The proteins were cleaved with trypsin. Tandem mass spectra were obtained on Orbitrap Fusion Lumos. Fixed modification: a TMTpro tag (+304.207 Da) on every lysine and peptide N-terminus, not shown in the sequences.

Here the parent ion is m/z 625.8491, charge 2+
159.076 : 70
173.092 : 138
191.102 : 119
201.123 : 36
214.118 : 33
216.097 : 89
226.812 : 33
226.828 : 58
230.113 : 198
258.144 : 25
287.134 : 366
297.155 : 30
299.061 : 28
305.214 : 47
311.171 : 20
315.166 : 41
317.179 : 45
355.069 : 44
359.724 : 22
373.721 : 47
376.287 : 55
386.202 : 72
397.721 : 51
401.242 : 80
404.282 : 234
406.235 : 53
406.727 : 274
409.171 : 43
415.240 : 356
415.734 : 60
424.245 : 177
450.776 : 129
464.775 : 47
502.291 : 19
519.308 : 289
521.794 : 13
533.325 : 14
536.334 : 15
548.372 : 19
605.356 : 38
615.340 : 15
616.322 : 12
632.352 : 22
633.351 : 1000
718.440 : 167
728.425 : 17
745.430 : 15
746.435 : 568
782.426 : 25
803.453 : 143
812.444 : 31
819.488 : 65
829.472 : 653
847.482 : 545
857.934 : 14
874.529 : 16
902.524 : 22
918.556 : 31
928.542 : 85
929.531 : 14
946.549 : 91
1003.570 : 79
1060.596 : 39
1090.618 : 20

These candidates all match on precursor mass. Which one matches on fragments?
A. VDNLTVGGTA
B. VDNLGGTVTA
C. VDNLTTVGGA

Candidate A. b and y ions that find a matching peak: 9 for A, 7 for B and 5 for C.

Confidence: almost certain
Labelled peaks: 633.351 is b3; 829.472 is b5-H2O; 746.435 is b4; 847.482 is b5; 287.134 is y4-H2O; 519.308 is b2; 404.282 is b1; 230.113 is y3-H2O; 718.440 is a4; 173.092 is y2-H2O; 191.102 is y2; 946.549 is b6; 216.097 is int(GGT); 928.542 is b6-H2O; 1003.570 is b7; 386.202 is y5-H2O; 159.076 is int(GT); 819.488 is a5; 376.287 is a1; 305.214 is cleaved tag; 315.166 is int(TVGG); 1060.596 is b8; 605.356 is a3; 201.123 is int(TV); 214.118 is int(VGG); 918.556 is a6; 258.144 is int(TVG); 728.425 is b4-H2O; 615.340 is b3-H2O; 929.531 is b6-NH3; 616.322 is b3-NH3